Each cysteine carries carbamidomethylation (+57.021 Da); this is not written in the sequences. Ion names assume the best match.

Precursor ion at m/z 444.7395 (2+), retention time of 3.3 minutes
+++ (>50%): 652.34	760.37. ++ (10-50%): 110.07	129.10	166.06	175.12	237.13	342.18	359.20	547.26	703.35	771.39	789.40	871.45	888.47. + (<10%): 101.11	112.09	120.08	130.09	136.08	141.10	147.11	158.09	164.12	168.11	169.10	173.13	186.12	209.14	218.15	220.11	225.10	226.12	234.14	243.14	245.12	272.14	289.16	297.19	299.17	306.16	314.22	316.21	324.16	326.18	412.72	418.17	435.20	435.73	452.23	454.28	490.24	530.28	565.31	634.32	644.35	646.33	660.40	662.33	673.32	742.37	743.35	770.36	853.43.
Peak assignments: 175.12: y(1) +R, 359.20: y(3) +PS, 490.24: y(4) +M, 547.26: y(5) +G, 646.33: y(6) +V, 703.35: y(7) +G, 760.37: y(8) +G, 186.12: b(2) +KG, 243.14: b(3) +G, 530.28: b(6) +VGM, 158.09: y(1)-NH3, 245.12: y(2)-NH3, 342.18: y(3)-NH3, 742.37: y(8)-H2O, 743.35: y(8)-NH3, 168.11: b(2)-H2O, 169.10: b(2)-NH3, 226.12: b(3)-NH3, 101.11: a(1), 435.73: p-H2O++, 888.47: p, 112.09: imm R-NH3
Potential peptides:
  KGGVGMPSR	0.99
Mods: none; Error: -0.3 ppm; Matched intensity: 49%; Order taken from the database: P7-S8

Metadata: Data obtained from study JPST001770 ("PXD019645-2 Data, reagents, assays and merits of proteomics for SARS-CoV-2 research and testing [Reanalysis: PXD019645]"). The digest was prepared with trypsin. Mass spectrometer used: Orbitrap Fusion Lumos.